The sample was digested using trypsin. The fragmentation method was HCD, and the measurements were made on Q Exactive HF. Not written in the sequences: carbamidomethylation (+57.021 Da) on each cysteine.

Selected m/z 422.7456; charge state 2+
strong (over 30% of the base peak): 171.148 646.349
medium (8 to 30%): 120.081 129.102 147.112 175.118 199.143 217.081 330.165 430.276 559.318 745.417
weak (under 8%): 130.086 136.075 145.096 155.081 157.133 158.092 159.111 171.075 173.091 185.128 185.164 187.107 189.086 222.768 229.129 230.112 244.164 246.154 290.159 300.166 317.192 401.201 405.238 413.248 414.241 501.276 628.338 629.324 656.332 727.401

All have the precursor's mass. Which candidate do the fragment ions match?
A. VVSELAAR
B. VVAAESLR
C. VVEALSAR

Option A. The matched b and y ions number 8 for A, 4 for B and 5 for C.

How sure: secure
Annotation:
- y1, 175.118
- y2, 246.154
- y3, 317.192
- y4, 430.276
- y5, 559.318
- y6, 646.349
- y7, 745.417
- b2, 199.143
- y1-NH3, 158.092
- y2-NH3, 229.129
- y3-NH3, 300.166
- y4-NH3, 413.248
- y6-H2O, 628.338
- y6-NH3, 629.324
- y7-H2O, 727.401
- a2, 171.148
- internal LA-CO, 157.133
- internal VS-CO, 159.111
- internal LA, 185.128
- internal VS, 187.107
- internal SE-CO, 189.086
- internal SE, 217.081
- internal SEL, 330.165
- internal SELA, 401.201